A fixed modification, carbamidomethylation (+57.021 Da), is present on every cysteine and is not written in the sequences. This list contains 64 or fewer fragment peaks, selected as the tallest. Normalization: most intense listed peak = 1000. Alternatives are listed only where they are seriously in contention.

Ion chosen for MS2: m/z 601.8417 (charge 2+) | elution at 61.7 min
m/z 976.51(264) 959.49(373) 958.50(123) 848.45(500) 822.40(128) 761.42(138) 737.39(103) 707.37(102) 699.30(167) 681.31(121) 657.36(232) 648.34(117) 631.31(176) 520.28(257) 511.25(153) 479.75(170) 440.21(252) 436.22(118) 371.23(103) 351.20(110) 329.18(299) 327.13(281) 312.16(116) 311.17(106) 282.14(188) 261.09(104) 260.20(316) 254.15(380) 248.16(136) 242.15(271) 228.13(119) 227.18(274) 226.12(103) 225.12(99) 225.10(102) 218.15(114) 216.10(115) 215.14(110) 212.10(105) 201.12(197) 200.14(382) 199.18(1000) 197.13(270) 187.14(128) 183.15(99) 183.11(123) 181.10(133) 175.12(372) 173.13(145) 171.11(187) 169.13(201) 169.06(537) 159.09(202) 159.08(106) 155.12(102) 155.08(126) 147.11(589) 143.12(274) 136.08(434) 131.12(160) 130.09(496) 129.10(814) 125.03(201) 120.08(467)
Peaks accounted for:
* 147.11 = y1 +K
* 260.20 = y2 +L
* 520.28 = y4 +ME
* 648.34 = y5 +Q
* 761.42 = y6 +L
* 848.45 = y7 +S
* 976.51 = y8 +Q
* 227.18 = b2 +LL
* 129.10 = y1-H2O
* 130.09 = y1-NH3
* 371.23 = y3-H2O
* 631.31 = y5-NH3
* 958.50 = y8-H2O
* 959.49 = y8-NH3
* 479.75 = y8-H2O^2+
* 199.18 = a2
* 311.17 = int(LQS-H2O)
* 329.18 = int(LQS)
Interpretation: LLQSLQMELK
Confidence in the match: 99%
Formula: C53H95N13O16S
Theoretical neutral mass: 1201.6740 Da
Precursor mass error: -4.3 ppm
Matched intensity: 41%
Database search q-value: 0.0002
From protein: CDK5 regulatory subunit-associated protein 2 (Cdk5rap2, Q8K389)
Order taken from the database: M7-E8

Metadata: The sample was sourced from Mus musculus. Conditions of this sample: material: male germ cells; fraction: fraction 4. The peptides result from digestion with trypsin. Recorded with HCD fragmentation (instrument: Q Exactive HF).